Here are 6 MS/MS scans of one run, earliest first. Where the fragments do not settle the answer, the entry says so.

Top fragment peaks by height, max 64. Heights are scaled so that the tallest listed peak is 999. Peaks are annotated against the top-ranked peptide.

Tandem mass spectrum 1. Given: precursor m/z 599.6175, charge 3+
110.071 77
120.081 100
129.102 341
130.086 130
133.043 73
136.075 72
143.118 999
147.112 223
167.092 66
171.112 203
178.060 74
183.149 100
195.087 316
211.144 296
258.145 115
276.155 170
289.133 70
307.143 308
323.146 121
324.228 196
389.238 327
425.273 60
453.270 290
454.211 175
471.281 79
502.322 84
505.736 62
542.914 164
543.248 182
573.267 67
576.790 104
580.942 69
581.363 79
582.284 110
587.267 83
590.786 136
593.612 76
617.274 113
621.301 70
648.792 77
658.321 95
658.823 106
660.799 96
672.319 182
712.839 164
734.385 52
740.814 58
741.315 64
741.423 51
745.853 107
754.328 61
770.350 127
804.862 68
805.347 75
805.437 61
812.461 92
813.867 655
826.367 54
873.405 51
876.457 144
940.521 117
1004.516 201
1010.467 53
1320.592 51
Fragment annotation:
y1	147.112
y2	307.143
y3	454.211
y4	617.274
y5	754.328
y9²⁺	648.792
y10²⁺	712.839
y11²⁺	770.350
y12²⁺	813.867
y12³⁺	542.914
b2	171.112
b3	258.145
b10²⁺	590.786
b11²⁺	672.319
b12²⁺	745.853
y1-H2O	129.102
y1-NH3	130.086
y2-H2O	289.133
y12-H2O²⁺	804.862
y12-NH3²⁺	805.347
a2	143.118
precursor-H2O³⁺	593.612
internal QREE	543.248
Imm-H	110.071
Imm-F	120.081
Imm-C(cam)	133.043
Imm-Y	136.075
Candidates:
#1 GLSDKQREEHYFC[Carbamidomethyl]K	99%
Mass error: -0.3 ppm
Share of listed intensity explained: 55%
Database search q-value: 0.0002
Protein's organism: Homo sapiens
Precursor neutral mass: 1795.831 Da
Stretches of unproven order: G1-L2, Q6-E9

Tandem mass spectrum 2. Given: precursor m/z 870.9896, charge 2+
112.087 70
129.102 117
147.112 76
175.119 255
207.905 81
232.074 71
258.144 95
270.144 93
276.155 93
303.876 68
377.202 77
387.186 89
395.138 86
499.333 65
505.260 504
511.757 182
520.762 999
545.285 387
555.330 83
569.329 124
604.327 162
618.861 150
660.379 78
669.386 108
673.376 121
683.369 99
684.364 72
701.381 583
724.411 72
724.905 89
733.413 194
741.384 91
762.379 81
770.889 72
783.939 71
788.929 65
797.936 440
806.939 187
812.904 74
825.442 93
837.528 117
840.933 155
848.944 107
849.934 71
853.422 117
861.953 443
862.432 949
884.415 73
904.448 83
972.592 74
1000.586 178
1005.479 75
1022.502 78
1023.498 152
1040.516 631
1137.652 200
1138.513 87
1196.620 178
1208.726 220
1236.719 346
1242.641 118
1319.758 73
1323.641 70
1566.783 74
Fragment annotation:
y1	147.112
y2	276.155
y4	505.260
y5	604.327
y6	741.384
y7	904.448
y10	1242.641
y13²⁺	806.939
b4	499.333
b7	837.528
b8	1000.586
b9	1137.652
b9²⁺	569.329
b10	1236.719
b10²⁺	618.861
b11²⁺	669.386
b12²⁺	733.413
b13²⁺	797.936
y1-H2O	129.102
y2-H2O	258.144
y3-NH3	387.186
b11-H2O	1319.758
b11-H2O²⁺	660.379
b12-H2O²⁺	724.411
b12-NH3²⁺	724.905
b13-H2O²⁺	788.929
a8	972.592
a10	1208.726
Imm-R-NH3	112.087
Candidates:
#1 KRLTPLQYHVTQEK	99%
Mass error: -2.1 ppm
Share of listed intensity explained: 38%
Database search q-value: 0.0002
Protein's organism: Homo sapiens
Precursor neutral mass: 1739.965 Da
Stretches of unproven order: R2-T4, P5-Q7

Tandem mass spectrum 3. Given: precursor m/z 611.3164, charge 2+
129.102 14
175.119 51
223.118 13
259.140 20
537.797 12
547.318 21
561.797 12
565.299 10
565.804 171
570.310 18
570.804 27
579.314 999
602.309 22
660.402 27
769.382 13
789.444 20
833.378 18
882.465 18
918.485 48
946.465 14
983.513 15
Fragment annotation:
y1	175.119
y5	547.318
y6	660.402
y7	789.444
y8	918.485
y9²⁺	537.797
b7	833.378
b8	946.465
y2-NH3	259.140
b7-CH4SO	769.382
b8-CH4SO	882.465
b9-CH4SO	983.513
precursor-CH4SO²⁺	579.314
precursor-H2O²⁺	602.309
Candidates:
#1 M[Oxidation]REELSALTR	99%
Mass error: -0.1 ppm
Share of listed intensity explained: 83%
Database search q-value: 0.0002
Protein's organism: Homo sapiens
Precursor neutral mass: 1220.618 Da
Stretches of unproven order: S6-A7

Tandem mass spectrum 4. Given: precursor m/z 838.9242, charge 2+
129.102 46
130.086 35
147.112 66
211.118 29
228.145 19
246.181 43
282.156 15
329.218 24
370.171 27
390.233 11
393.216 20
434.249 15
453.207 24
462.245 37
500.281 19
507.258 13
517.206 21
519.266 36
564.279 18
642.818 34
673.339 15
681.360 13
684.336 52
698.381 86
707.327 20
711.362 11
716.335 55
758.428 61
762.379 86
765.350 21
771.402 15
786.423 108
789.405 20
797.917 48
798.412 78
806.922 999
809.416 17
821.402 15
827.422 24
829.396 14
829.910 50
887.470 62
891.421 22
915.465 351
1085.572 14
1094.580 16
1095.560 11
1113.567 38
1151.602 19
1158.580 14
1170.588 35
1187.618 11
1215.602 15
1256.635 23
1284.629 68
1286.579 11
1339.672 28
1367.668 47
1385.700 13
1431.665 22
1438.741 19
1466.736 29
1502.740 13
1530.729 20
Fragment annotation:
y1	147.112
y2	246.181
y3	393.216
y4	507.258
y5	564.279
y7	762.379
y8	891.421
y11	1158.580
y12	1215.602
b2	228.145
b4	462.245
b5	519.266
b7	673.339
b8	786.423
b9	915.465
b11	1113.567
b12	1170.588
b13	1284.629
b13²⁺	642.818
b14	1431.665
b14²⁺	716.335
b15	1530.729
y1-H2O	129.102
y1-NH3	130.086
y3-CH4SO	329.218
y5-CH4SO	500.281
y7-CH4SO	698.381
y8-CH4SO	827.422
y11-CH4SO	1094.580
y12-CH4SO	1151.602
y14-CH4SO	1385.700
b2-NH3	211.118
b3-NH3	282.156
b11-H2O	1095.560
b14-CH4SO	1367.668
b14-H2O²⁺	707.327
b15-CH4SO	1466.736
a4	434.249
a8	758.428
a9	887.470
a11	1085.572
a13	1256.635
a15	1502.740
precursor-CH4SO²⁺	806.922
precursor-H2O²⁺	829.910
internal PTGN	370.171
internal PTGNM[Oxidation]	517.206
Candidates:
#1 ARAYGPGIEPTGNM[Oxidation]VK	99%
Mass error: -0.8 ppm
Share of listed intensity explained: 88%
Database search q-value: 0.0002
Protein's organism: Homo sapiens
Precursor neutral mass: 1675.834 Da
Stretches of unproven order: A1-R2, A3-Y4, P6-G7, P10-T11

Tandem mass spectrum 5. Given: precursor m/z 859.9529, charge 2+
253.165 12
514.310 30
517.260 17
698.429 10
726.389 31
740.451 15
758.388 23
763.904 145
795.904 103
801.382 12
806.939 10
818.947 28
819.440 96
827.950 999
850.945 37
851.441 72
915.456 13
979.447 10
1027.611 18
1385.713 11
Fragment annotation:
y5	517.260
y9	979.447
b6	740.451
b13²⁺	758.388
y9-CH4SO	915.456
y13-CH4SO	1385.713
b2-NH3	253.165
precursor-CH4SO²⁺	827.950
precursor-H2O²⁺	850.945
precursor-NH3²⁺	851.441
Candidates:
#1 LRISNRPAFM[Oxidation]PSEGK	30%
#2 LRLSNRPAFM[Oxidation]PSEGK	30%
Leucine and isoleucine cannot be told apart here.
Precursor neutral mass: 1717.891 Da

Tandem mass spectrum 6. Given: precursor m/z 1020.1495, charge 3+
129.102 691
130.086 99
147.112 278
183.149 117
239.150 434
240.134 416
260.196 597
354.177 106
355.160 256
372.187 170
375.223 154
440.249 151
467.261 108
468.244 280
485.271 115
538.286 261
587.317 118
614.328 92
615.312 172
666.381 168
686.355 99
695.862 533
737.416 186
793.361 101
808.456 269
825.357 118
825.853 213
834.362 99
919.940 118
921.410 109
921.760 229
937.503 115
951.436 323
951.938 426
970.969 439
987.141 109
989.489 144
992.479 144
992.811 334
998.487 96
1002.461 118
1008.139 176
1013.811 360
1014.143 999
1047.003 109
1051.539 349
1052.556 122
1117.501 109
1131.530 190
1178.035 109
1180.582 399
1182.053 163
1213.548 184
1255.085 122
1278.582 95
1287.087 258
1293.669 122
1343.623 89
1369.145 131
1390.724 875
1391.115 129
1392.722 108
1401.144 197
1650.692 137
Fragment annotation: -
Candidates: unassigned
Precursor neutral mass: 3057.427 Da

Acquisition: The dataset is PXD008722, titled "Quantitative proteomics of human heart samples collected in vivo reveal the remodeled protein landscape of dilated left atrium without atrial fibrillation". Species: Homo sapiens. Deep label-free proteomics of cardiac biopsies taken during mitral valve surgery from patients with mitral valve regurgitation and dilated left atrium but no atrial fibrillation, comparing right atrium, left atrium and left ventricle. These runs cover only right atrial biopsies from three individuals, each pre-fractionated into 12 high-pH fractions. Conditions of this sample: material: right atrium biopsy; clinical group: mitral valve regurgitation; fraction: 11. Protease: trypsin. Data were collected with HCD fragmentation on Q Exactive.